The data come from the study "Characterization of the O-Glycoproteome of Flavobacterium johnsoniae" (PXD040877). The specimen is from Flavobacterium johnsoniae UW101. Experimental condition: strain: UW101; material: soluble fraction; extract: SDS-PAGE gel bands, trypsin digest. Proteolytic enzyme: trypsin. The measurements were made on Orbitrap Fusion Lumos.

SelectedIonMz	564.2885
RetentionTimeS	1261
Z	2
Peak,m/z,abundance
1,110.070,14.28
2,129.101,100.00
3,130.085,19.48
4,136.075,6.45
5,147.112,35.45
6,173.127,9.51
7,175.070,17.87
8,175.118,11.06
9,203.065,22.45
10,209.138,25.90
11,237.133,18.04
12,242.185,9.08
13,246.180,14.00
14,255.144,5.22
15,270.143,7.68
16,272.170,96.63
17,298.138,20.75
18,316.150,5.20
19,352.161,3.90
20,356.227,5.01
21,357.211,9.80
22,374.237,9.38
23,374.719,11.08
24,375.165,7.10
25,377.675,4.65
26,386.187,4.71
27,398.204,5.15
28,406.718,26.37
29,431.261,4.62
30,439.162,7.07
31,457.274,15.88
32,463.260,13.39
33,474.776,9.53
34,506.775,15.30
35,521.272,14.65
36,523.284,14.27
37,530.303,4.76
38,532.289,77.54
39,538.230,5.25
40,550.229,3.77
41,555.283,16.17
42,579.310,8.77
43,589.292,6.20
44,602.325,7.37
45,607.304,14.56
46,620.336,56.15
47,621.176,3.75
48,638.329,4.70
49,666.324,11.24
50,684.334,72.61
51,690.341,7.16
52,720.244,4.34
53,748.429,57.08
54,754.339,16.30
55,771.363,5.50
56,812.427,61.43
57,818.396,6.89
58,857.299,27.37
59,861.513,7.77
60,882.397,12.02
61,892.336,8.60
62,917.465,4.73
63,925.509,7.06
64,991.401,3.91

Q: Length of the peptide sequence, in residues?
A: A total of 9 residues.

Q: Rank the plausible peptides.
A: DSIKYM[Oxidation]QVK
Confidence in the match: 99%
Competing matches: none found

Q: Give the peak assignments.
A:
129.101: y1-H2O
130.085: y1-NH3
136.075: immonium Y
147.112: y1
175.070: a2
203.065: b2
246.180: y2
298.138: b3-H2O
316.150: b3
356.227: y3-H2O
357.211: y3-NH3
374.237: y3
374.719: y6-CH4SO++
375.165: int. M[Oxidation]QV
377.675: b6++
398.204: y6-NH3++
406.718: y6++
431.261: y7-CH4SO++
439.162: int. YM[Oxidation]Q
457.274: y4-CH4SO
463.260: y7++
474.776: y8-CH4SO++
506.775: y8++
521.272: y4
532.289: prec-CH4SO++
538.230: int. YM[Oxidation]QV
555.283: prec-H2O++
579.310: a5
589.292: b5-H2O
607.304: b5
620.336: y5-CH4SO
684.334: y5
690.341: b6-CH4SO
748.429: y6-CH4SO
754.339: b6
812.427: y6
818.396: b7-CH4SO
861.513: y7-CH4SO
882.397: b7
917.465: b8-CH4SO
925.509: y7

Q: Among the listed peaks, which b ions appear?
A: b2, b3, b5, b6 and b7.

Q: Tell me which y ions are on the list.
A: y1, y2, y3, y4, y5, y6, y7 and y8.

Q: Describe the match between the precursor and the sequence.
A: Theoretical m/z = 564.2919, thus error = -6.0 ppm.

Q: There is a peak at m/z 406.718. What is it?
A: m/z 406.718 is identified as y6++, representing the last 6 residues (KYMQVK), charge 2+.